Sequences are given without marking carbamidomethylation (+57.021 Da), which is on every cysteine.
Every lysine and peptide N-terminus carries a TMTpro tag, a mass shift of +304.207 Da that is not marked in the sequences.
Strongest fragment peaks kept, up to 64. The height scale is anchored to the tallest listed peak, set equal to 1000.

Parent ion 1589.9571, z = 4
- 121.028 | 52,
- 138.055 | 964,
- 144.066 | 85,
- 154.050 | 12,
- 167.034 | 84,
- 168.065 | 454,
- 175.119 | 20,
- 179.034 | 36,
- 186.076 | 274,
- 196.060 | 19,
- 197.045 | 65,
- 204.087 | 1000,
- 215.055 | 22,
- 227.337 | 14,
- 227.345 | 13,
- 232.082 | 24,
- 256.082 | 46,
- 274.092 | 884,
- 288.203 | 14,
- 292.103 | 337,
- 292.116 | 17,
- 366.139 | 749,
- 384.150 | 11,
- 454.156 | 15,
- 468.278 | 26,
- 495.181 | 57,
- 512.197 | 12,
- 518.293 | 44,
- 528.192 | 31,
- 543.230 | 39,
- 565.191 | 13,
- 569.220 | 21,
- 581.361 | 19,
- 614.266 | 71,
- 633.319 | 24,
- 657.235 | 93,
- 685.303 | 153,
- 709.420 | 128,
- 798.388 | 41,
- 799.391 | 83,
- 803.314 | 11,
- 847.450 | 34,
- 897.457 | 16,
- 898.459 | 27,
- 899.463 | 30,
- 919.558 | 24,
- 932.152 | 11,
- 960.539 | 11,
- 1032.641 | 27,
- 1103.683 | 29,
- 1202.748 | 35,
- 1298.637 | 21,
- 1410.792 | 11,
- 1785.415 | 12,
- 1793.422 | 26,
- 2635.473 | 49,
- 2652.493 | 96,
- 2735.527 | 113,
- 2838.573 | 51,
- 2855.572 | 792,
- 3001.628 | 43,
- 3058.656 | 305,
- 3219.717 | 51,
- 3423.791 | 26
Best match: YLQPLLAVQFTN[+3704.3121]LTLDTEIR
Estimated probability: 0.90
Lower-ranked matches: nothing close
Molecular formula: C258[13C]7H428N38[15N]2O136 | Calculated mass: 6355.7980 Da | Precursor error: +0.2 ppm | Intensity explained: 83% | Backbone bonds with an ion: 13 of 19 | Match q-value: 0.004 | Source protein: Sodium/potassium-transporting ATPase subunit beta-1 (Atp1b1, P07340) | Position in protein: 255-274 | Precursor neutral mass: 6355.799 Da | Residues whose order the peaks leave open: P4-L5, Q9-N12, T14-L15, T17-E18
Annotation:
- 121.028 | 52 <?>,
- 138.055 | 964 <oxonium HexNAc fragment>,
- 144.066 | 85 <oxonium HexNAc fragment>,
- 154.050 | 12 <?>,
- 167.034 | 84 <?>,
- 168.065 | 454 <oxonium HexNAc-2H2O>,
- 175.119 | 20 <y1>,
- 179.034 | 36 <?>,
- 186.076 | 274 <oxonium HexNAc-H2O>,
- 196.060 | 19 <?>,
- 197.045 | 65 <?>,
- 204.087 | 1000 <oxonium HexNAc>,
- 215.055 | 22 <?>,
- 227.337 | 14 <?>,
- 227.345 | 13 <?>,
- 232.082 | 24 <?>,
- 256.082 | 46 <?>,
- 274.092 | 884 <oxonium NeuAc-H2O>,
- 288.203 | 14 <y2>,
- 292.103 | 337 <oxonium NeuAc>,
- 292.116 | 17 <?>,
- 366.139 | 749 <oxonium HexHexNAc>,
- 384.150 | 11 <?>,
- 454.156 | 15 <?>,
- 468.278 | 26 <b1>,
- 495.181 | 57 <?>,
- 512.197 | 12 <oxonium HexHexNAcFuc>,
- 518.293 | 44 <y4>,
- 528.192 | 31 <oxonium Hex2HexNAc>,
- 543.230 | 39 <?>,
- 565.191 | 13 <?>,
- 569.220 | 21 <?>,
- 581.361 | 19 <b2>,
- 614.266 | 71 <?>,
- 633.319 | 24 <y5>,
- 657.235 | 93 <oxonium HexHexNAcNeuAc>,
- 685.303 | 153 <?>,
- 709.420 | 128 <b3>,
- 798.388 | 41 <?>,
- 799.391 | 83 <?>,
- 803.314 | 11 <?>,
- 847.450 | 34 <y7>,
- 897.457 | 16 <?>,
- 898.459 | 27 <?>,
- 899.463 | 30 <?>,
- 919.558 | 24 <b5>,
- 932.152 | 11 <?>,
- 960.539 | 11 <y8>,
- 1032.641 | 27 <b6>,
- 1103.683 | 29 <b7>,
- 1202.748 | 35 <b8>,
- 1298.637 | 21 <?>,
- 1410.792 | 11 <?>,
- 1785.415 | 12 <?>,
- 1793.422 | 26 <?>,
- 2635.473 | 49 <?>,
- 2652.493 | 96 <Y0>,
- 2735.527 | 113 <?>,
- 2838.573 | 51 <?>,
- 2855.572 | 792 <Y1>,
- 3001.628 | 43 <Y1+Fuc>,
- 3058.656 | 305 <Y2>,
- 3219.717 | 51 <?>,
- 3423.791 | 26 <?>

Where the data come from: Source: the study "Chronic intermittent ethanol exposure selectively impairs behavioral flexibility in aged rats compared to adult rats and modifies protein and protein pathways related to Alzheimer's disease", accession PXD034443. Sample source (organism): Rattus norvegicus. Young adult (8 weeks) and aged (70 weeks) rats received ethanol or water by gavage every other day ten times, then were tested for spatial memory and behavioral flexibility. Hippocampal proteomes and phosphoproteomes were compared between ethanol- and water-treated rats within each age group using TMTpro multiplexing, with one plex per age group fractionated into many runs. Experimental condition: material: hippocampus; time: young adult (8 weeks old at start); tmt mix: ethanol gavage and water gavage rats; fraction: 4. Protein cleavage by trypsin. The measurements were made on Q Exactive HF.